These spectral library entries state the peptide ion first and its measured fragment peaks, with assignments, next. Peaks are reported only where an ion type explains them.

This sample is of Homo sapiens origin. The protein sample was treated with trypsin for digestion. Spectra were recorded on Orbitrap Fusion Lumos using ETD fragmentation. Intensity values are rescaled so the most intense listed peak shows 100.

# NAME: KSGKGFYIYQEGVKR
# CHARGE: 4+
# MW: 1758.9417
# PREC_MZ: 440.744
m/z|Relative|annotation
146.129|9|c1
159.100|61|z1
287.195|43|z2
290.182|100|c3
386.263|18|z3
393.219|13|c7^2
418.277|35|c4
432.228|34|z7^2
443.285|36|z4
449.762|6|c8^2
475.298|72|c5
531.292|7|c9^2
595.322|70|c10^2
622.366|29|c6
643.836|74|z10^2
659.843|28|c11^2
672.347|41|z11^2
688.351|13|c12^2
700.386|8|z6
701.396|9|z6+H
736.394|90|z12^2
737.888|30|c13^2
785.428|15|c7
801.935|73|c14^2
802.437|78|c14^2 M+1
898.513|27|c8
1061.578|8|c9
1140.605|20|z9+H
1189.635|16|c10
1287.673|21|z10+H
1344.694|13|z11+H
1472.790|19|z12+H
Confidence: firm, 99%

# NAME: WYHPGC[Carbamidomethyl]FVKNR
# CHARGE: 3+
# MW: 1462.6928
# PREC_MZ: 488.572
m/z|Relative|annotation
159.100|65|z1
273.143|31|z2
401.237|40|z3
500.306|51|z4
549.773|25|z9^2
601.285|8|c4
631.305|9|z10^2
647.374|81|z5
658.309|100|c5
818.339|71|c6
965.408|32|c7
1064.475|34|c8
1099.545|29|z9+H
1192.571|26|c9
1306.613|72|c10
Confidence: firm, 99%